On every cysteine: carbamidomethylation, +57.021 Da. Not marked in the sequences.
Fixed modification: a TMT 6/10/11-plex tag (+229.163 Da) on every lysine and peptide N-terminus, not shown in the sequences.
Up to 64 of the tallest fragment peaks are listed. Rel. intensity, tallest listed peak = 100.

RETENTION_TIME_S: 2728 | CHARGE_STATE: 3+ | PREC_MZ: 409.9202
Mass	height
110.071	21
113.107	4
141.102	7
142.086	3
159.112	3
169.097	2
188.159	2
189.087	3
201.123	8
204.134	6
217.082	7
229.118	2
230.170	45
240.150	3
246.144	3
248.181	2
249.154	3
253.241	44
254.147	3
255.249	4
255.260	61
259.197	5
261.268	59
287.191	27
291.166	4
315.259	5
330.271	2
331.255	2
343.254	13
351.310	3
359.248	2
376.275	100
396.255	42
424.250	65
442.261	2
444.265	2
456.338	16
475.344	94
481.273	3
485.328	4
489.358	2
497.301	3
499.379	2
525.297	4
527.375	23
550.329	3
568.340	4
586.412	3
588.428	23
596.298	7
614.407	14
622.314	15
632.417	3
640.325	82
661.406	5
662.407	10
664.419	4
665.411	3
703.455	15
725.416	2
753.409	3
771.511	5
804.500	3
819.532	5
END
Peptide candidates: {"GHTDIVK": 0.95}
Modifications: only the fixed ones
Matched intensity: 62%
Cleavages seen: 6 of 6
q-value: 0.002
Neutral mass: 1226.739 Da
Ions assigned: y1+ +K at 376.275 | y2+ +V at 475.344 | y3+ +I at 588.428 | y4+ +D at 703.455 | y5+ +T at 804.500 | b1+ +G at 287.191 | b2+ +H at 424.250 | b3+ +T at 525.297 | b4+ +D at 640.325 | b5+ +I at 753.409 | y1-NH3+ at 359.248 | b3-H2O++ at 254.147 | b4-H2O+ at 622.314 | a1+ at 259.197 | a2+ at 396.255 | a3+ at 497.301 | a5+ at 725.416 | int. TD-CO at 189.087 | int. DI-CO at 201.123 | int. TD at 217.082 | int. DI at 229.118 | imm. H at 110.071 | intact tag at 230.170

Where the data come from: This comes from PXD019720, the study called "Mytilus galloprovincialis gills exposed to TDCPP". The origin of the sample is Mytilus galloprovincialis. Sample details: run type: fraction series; material: gills; mixed conditions: control, solvent control (acetone) and TDCPP 10 µg/L at 7 and 28 days; extract: high pH reversed-phase peptide fraction; fraction: fraction 4. The sample was digested using trypsin. Instrument: LTQ Orbitrap Elite.